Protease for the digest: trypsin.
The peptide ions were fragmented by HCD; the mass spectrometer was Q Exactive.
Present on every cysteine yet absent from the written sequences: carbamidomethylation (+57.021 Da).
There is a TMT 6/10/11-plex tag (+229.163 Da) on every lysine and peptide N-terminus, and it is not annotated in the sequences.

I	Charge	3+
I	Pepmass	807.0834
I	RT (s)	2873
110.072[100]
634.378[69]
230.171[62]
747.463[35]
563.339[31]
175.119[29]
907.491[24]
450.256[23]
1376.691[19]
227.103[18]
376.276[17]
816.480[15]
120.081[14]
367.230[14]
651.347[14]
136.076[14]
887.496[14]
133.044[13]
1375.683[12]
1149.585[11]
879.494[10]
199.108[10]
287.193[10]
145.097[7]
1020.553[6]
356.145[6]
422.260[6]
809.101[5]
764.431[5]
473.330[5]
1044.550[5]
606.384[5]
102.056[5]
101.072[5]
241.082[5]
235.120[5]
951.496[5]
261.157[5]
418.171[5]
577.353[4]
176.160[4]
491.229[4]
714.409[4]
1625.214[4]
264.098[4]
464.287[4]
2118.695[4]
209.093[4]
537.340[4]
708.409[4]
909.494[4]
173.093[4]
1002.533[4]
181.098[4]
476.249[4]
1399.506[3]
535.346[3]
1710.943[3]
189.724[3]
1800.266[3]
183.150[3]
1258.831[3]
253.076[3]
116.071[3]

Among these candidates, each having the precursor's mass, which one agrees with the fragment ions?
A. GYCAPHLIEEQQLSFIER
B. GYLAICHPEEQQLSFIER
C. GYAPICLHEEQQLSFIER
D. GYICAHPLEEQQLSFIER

GYLAICHPEEQQLSFIER (B). Ion matches (b and y): 7 for A, 13 for B, 7 for C and 8 for D.

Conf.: 99%
Fragment assignments: {"H immonium": 110.07, "b4": 634.38, "cleaved tag": 230.17, "b5": 747.46, "b3": 563.34, "y1": 175.12, "b6": 907.49, "b2": 450.26, "y11 isotope": 1376.69, "PE internal": 227.10, "F immonium": 120.08, "y5": 651.35, "Y immonium": 136.08, "C(cam) immonium": 133.04, "y11": 1375.68, "y9": 1149.59, "a6": 879.49, "PE-CO internal": 199.11, "b1": 287.19, "y8": 1020.55, "PEE internal": 356.15, "a2": 422.26, "y6": 764.43, "b7": 1044.55, "a4": 606.38, "E immonium": 102.06, "Q immonium": 101.07, "HP internal": 235.12, "PE-H2O internal": 209.09, "y8-H2O": 1002.53, "QLSF internal": 476.25, "a3": 535.35}